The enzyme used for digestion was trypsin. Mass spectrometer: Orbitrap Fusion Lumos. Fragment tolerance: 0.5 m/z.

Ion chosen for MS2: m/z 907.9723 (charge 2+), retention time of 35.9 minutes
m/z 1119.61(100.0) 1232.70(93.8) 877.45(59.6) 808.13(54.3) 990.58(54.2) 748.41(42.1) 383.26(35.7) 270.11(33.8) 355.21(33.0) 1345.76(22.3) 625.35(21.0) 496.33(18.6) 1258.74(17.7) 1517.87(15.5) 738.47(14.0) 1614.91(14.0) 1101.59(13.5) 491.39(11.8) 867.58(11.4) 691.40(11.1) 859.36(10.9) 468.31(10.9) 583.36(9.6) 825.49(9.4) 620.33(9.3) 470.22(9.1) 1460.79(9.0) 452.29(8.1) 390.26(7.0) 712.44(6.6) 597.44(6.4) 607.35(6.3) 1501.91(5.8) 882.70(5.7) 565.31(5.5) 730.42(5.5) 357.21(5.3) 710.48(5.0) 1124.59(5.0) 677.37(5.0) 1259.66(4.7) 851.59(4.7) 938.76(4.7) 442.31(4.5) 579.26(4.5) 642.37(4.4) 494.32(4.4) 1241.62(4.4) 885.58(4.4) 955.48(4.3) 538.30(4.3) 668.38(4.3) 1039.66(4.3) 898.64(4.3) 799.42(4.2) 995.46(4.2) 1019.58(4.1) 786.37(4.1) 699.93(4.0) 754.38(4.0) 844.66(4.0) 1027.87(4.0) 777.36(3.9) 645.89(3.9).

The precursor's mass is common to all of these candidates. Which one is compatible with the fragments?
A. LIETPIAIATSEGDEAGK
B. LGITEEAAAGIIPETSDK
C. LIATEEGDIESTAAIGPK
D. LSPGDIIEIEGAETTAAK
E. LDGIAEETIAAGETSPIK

D, peptide LSPGDIIEIEGAETTAAK.

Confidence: confident, 99%
Peak assignments: 390.26 (y4), 491.39 (y5), 620.33 (y6), 691.40 (y7), 748.41 (y8), 877.45 (y9), 990.58 (y10), 1119.61 (y11), 1232.70 (y12), 1345.76 (y13), 1460.79 (y14), 1517.87 (y15), 1614.91 (y16), 808.13 (y16^2), 851.59 (y17^2), 355.21 (b4), 470.22 (b5), 583.36 (b6), 825.49 (b8), 1124.59 (b11), 730.42 (y8-H2O), 1101.59 (y11-H2O), 452.29 (b5-H2O), 565.31 (b6-H2O), 270.11 (a3), 442.31 (a5), 668.38 (a7), 1039.66 (a10)